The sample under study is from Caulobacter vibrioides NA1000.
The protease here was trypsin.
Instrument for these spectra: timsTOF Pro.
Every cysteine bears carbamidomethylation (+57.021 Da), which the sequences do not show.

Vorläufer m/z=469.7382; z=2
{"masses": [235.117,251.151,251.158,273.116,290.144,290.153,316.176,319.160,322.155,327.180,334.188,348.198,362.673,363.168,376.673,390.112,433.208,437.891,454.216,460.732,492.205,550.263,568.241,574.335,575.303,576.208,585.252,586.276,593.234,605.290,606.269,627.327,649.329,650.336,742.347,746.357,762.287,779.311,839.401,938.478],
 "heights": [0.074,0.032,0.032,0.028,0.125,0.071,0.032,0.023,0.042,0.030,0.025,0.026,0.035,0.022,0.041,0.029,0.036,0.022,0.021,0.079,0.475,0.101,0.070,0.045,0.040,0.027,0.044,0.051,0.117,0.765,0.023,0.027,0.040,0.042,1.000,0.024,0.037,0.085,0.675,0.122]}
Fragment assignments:
290.144,y2 +DR
492.205,y4 +SD
605.290,y5 +L
742.347,y6 +H
839.401,y7 +P
334.188,b3 +VPH
649.329,b6 +LSD
273.116,y2-NH3
362.673,y6-H2O++
363.168,y6-NH3++
316.176,b3-H2O
460.732,precursor-H2O++
235.117,internal PH
251.151,internal HL
550.263,internal PHLSD
Possible sequences:
- VPHLSDDR - 99%
Mods: none
Formula: C39H63N13O14
Error: +0.1 ppm
Intensity explained: 76%
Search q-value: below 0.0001
Protein match: Histidine ammonia-lyase (hutH, B8H2S1)
Species: Caulobacter vibrioides
Observed mass: 937.462 Da
Stretches of unproven order: S5-D6, D7-R8